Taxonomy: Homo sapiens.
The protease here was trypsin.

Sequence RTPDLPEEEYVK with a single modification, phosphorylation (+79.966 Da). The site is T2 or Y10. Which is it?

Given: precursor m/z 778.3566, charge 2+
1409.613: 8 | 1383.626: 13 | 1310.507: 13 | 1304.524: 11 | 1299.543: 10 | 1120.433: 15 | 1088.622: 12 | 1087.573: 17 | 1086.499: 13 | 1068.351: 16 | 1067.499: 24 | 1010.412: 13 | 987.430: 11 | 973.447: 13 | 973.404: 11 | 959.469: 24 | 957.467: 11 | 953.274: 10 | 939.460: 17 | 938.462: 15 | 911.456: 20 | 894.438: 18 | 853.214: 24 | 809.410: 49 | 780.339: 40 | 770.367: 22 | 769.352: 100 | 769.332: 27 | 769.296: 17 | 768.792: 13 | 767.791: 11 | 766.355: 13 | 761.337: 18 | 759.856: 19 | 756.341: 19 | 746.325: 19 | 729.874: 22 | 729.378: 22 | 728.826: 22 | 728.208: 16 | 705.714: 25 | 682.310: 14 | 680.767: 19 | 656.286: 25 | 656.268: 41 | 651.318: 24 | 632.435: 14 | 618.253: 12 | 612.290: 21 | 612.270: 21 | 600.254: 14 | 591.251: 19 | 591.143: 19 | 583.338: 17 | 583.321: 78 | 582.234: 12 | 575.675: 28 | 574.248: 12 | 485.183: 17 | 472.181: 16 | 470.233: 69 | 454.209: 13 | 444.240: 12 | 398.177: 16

Y10 is the site: RTPDLPEEEY[Phospho]VK. The site that agrees with b4 at 470.233, b5 at 583.321 and b7 at 809.410 is Y10 and not T2.

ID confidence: 0.99
Matched peaks: b4 470.23, y3-NH3 472.18, b5 583.32, y4-H2O 600.25, y4 618.25, p-H3PO4++ 729.38, p-H3PO4++ 13C 729.87, p-H2O++ 769.35, b7 809.41, b8 938.46, b8 13C 939.46, y7 973.40, b9 1067.50, b10 1310.51, b11 1409.61